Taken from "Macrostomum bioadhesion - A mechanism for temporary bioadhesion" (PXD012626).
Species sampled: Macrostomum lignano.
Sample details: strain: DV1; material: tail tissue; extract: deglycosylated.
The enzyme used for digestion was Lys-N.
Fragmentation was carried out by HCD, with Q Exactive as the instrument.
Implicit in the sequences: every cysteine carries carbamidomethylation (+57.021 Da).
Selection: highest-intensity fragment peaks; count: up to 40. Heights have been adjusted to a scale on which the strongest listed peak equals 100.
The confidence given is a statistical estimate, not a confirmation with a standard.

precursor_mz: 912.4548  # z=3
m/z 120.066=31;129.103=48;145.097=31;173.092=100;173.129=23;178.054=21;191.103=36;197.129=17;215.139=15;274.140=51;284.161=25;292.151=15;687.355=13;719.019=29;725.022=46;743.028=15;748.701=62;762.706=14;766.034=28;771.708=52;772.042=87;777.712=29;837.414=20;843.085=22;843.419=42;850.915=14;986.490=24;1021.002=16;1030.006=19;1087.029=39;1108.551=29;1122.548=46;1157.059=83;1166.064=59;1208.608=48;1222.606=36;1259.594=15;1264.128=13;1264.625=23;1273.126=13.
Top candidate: KAAESERTEAADRVGELSASNASLTAT (90%)
Modifications: none | Calculated monoisotopic mass: 2734.3369 Da | Precursor error: +2.1 ppm | Cleavages seen: 10 of 26 | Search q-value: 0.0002 | Residues whose order the peaks leave open: K1-D12, R13-E16, L17-A19
Annotated peaks: 120.066 y1, 173.092 y2-18, 191.103 y2, 197.129 LT-18 internal, 215.139 LT internal, 274.140 y3-18, 292.151 y3, 850.915 b16(2+), 986.490 b19(2+), 1021.002 b20-18(2+), 1030.006 b20(2+), 1087.029 b21(2+), 1122.548 b22(2+), 1157.059 b23-18(2+), 1166.064 b23(2+), 1222.606 b24(2+), 1259.594 b12, 1264.128 b25-18(2+), 1264.625 b25-17(2+), 1273.126 b25(2+)